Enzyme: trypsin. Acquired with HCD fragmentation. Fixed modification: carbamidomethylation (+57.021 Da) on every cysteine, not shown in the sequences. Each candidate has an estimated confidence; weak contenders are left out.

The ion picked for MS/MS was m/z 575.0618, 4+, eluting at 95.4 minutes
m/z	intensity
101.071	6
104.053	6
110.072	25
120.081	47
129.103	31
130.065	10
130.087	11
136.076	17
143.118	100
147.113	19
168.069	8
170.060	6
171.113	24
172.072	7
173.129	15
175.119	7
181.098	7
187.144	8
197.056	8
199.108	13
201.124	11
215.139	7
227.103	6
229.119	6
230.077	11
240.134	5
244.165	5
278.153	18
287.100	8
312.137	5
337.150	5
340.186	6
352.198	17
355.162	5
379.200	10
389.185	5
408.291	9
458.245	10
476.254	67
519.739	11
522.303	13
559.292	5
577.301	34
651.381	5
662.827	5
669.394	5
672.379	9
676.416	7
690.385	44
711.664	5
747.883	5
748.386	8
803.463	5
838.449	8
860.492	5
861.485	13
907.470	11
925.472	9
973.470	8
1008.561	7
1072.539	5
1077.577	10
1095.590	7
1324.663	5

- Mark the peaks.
  147.113 → y1 +K
278.153 → y2 +M
379.200 → y3 +T
476.254 → y4 +P
577.301 → y5 +T
690.385 → y6 +L
803.463 → y7 +L
860.492 → y8 +G
171.113 → b2 +GI
522.303 → b5 +TLH
861.485 → b8 +PEL
1008.561 → b9 +F
1095.590 → b10 +S
747.883 → b14^2+
129.103 → y1-H2O
130.087 → y1-NH3
181.098 → y3-H2O^2+
458.245 → y4-H2O
559.292 → y5-H2O
672.379 → y6-H2O
1072.539 → y10-NH3
1077.577 → b10-H2O
143.118 → a2
244.165 → a3
172.072 → internal NG
173.129 → internal SI-CO
187.144 → internal IT-CO
199.108 → internal TP
201.124 → internal SI
215.139 → internal IT
227.103 → internal PE
229.119 → internal ID
230.077 → internal DN
287.100 → internal DNG
340.186 → internal PEL
352.198 → internal TLH
104.053 → M immonium
110.072 → H immonium
120.081 → F immonium
748.386 → b14^2+ 13C

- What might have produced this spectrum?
  GITLHPELFSIDNGLLTPTMK, near certain, 99%

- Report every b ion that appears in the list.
  b2, b5, b8, b9, b10 and b14.

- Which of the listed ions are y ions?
  y1, y2, y3, y4, y5, y6, y7 and y8.

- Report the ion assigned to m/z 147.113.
  m/z 147.113 is y1: the last residue (K), charge 1+.